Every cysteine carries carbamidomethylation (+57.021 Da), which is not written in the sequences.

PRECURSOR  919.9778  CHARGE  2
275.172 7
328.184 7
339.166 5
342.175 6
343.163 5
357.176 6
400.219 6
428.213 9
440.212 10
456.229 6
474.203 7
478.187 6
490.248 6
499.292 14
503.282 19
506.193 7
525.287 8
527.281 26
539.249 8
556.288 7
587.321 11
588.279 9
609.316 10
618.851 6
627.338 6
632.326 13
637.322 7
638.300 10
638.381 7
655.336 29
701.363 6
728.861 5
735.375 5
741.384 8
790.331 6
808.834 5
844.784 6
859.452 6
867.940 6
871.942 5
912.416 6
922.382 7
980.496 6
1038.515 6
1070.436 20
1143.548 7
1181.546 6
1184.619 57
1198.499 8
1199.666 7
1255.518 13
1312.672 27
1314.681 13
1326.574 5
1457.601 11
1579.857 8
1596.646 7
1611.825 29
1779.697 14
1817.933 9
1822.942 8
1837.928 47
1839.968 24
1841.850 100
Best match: VQAN(deam)LGAPDINIEGLDAK - 85%
Modified residues: deamidation on N4; Precursor error: -0.6 ppm; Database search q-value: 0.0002; Protein: Neuroblast differentiation-associated protein AHNAK (AHNAK, Q09666); Taxon: Homo sapiens; Observed mass: 1837.941 Da
Ions assigned: 503.282 is y5; 632.326 is y6; 859.452 is y8; 1184.619 is y11; 1312.672 is y13; 1611.825 is y16; 527.281 is b5; 655.336 is b7; 980.496 is b10; 637.322 is b7-H2O; 735.375 is b8-NH3; 339.166 is int NIE-H2O; 343.163 is int DIN; 357.176 is int NIE; 428.213 is int QAN(deam)L; 440.212 is int PDIN

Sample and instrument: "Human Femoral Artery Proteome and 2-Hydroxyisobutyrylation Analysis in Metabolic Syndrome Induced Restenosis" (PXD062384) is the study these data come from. Biological source: Homo sapiens. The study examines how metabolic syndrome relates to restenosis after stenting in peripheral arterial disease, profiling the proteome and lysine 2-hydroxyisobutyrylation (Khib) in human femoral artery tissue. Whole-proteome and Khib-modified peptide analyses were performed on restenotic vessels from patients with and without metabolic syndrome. Digestion of the proteins employed trypsin. Instrument | timsTOF Pro. Fragment peaks have been charge-reduced to 1+ wherever their charge could be determined.